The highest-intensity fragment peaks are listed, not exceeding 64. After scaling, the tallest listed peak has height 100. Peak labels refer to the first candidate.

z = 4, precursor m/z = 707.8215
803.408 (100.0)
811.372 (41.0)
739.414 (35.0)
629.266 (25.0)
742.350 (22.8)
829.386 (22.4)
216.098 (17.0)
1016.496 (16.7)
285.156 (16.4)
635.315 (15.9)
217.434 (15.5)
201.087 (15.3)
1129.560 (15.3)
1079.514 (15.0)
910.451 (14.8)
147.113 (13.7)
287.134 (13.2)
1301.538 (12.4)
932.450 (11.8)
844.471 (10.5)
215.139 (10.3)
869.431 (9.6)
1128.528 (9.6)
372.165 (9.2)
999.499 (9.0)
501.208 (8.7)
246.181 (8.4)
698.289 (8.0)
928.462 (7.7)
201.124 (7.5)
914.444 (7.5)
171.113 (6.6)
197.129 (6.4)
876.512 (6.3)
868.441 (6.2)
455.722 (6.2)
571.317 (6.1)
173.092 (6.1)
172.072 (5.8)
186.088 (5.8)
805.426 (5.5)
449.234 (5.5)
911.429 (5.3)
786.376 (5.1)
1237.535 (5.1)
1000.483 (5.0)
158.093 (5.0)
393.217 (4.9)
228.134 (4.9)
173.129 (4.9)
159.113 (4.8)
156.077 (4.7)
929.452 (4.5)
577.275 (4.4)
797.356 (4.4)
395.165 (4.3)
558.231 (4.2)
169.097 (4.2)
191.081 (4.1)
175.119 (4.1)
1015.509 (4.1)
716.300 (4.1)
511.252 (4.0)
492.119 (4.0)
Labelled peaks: y1 +K = 147.113, y2 +V = 246.181, y3 +M[+15.9949] = 393.217, y5 +NQ = 635.315, y7 +PA = 803.408, y8 +E = 932.450, y9 +F = 1079.514, y10 +C[+119.0041] = 1301.538, b3 +AYH = 372.165, b4 +E = 501.208, b5 +Q = 629.266, b6 +L = 742.350, b7 +S = 829.386, b8 +V = 928.462, b9 +A = 999.499, b10 +E = 1128.528, y5-CH4SO = 571.317, y7-CH4SO = 739.414, y7-NH3 = 786.376, y8-H2O = 914.444, y10-CH4SO = 1237.535, b7-H2O = 811.372, b8-H2O = 910.451, b8-NH3 = 911.429, b8-H2O++ = 455.722, NA-CO internal = 158.093, PA internal = 169.097, VA internal = 171.113, AE-CO internal = 173.092, LS-CO internal = 173.129, NA internal = 186.088, IT-H2O internal = 197.129, AE internal = 201.087, LS internal = 201.124, IT internal = 215.139, TN internal = 216.098, TNA internal = 287.134, HEQ internal = 395.165, YHEQ internal = 558.231
Proposed peptide: AYHEQLSVAEITNAC[+119.0041]FEPANQM[+15.9949]VK, 40%
Observed mass: 2827.257 Da

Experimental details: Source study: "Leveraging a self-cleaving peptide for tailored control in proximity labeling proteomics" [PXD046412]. The specimen is from Homo sapiens. Conditions of this sample: material: cells; extract: streptavidin pull-down of biotinylated proteins. Proteolysis: trypsin. Source instrument: Q Exactive HF. Fragment peaks have been charge-reduced to 1+ wherever their charge could be determined.